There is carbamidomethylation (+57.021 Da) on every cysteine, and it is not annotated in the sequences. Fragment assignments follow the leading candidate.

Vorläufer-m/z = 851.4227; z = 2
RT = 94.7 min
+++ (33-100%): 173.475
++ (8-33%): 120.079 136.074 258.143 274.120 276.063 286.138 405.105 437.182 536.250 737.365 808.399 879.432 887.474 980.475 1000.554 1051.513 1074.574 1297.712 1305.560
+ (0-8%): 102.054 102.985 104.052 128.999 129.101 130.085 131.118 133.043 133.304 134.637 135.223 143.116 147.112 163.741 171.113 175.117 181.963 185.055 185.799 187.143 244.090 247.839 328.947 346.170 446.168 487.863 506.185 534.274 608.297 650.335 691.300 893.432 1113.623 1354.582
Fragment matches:
147.112,y1
887.474,y8
1000.554,y9
1113.623,y10
1297.712,y12
276.063,b2
405.105,b3
129.101,y1-18
130.085,y1-17
133.043,a1
102.054,immonium E
Leading candidate: CDEPSLLGNVLDEIK
Probability: 0.90
Elemental formula: C72H120N18O27S
Share of listed intensity explained: 25%
Bonds covered: 6 of 14
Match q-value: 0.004
Taxon: Labeo rohita
Precursor neutral mass: 1700.831 Da

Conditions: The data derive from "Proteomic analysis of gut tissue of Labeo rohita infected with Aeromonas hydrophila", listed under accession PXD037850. Sample from Labeo rohita. Sample details: material: intestine tissue; treatment: vehicle (PBS injection); time: 48 hours post infection. Peptides were produced with trypsin as the protease. Precursors were fragmented using HCD; instrument: Orbitrap Fusion.